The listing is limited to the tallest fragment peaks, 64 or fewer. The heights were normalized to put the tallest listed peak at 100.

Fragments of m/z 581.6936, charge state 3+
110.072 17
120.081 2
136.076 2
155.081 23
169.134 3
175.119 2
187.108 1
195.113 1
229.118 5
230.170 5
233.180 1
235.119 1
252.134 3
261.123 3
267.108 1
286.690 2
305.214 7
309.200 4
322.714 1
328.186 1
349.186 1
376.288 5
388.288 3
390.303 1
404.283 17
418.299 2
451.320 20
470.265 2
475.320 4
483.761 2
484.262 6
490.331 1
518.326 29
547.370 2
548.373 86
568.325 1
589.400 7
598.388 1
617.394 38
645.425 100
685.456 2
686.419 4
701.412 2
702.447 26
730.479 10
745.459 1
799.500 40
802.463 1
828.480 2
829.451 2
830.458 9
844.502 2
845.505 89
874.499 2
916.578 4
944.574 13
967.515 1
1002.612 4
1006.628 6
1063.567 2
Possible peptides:
#1 [+304.2071]-VNVLDVPGPPK[+304.2071]	confident, 99%
Molecular formula: C68[13C]14H137N15[15N]4O21
Precursor error: +0.1 ppm
Matched intensity: 83%
Protein match: Titin (TTN, A0A9F5I8Y1)
Location: 15201-15211
Taxon: Python bivittatus
Precursor neutral mass: 1742.059 Da
Peak identities:
int(PG) 155.08
int(PP) 195.11
int(LD) 229.12
int(PGP) 252.13
tag ion 305.21
int(VLD) 328.19
int(PGPP) 349.19
a_1 376.29
b_1 404.28
y_1 451.32
a_2 490.33
b_2 518.33
y_2 548.37
a_3 589.40
b_3 617.39
y_3 645.43
y_4 702.45
b_4 730.48
y_5 799.50
b_5-NH3 828.48
b_5 845.51
a_6 916.58
b_6 944.57

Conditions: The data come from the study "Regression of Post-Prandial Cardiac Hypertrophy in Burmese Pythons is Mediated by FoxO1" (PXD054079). Sample: Python bivittatus. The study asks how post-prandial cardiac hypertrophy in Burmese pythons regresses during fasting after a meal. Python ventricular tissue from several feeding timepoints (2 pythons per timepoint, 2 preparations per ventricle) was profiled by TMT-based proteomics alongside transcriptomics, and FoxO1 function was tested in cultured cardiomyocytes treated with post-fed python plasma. Sample conditions: material: heart ventricle tissue; mixed: pooled feeding timepoints (TMT multiplex). Proteins were digested with trypsin. The instrument used was Q Exactive HF-X. Multiply charged fragments may be listed at their singly charged m/z, since the data were charge-deconvoluted.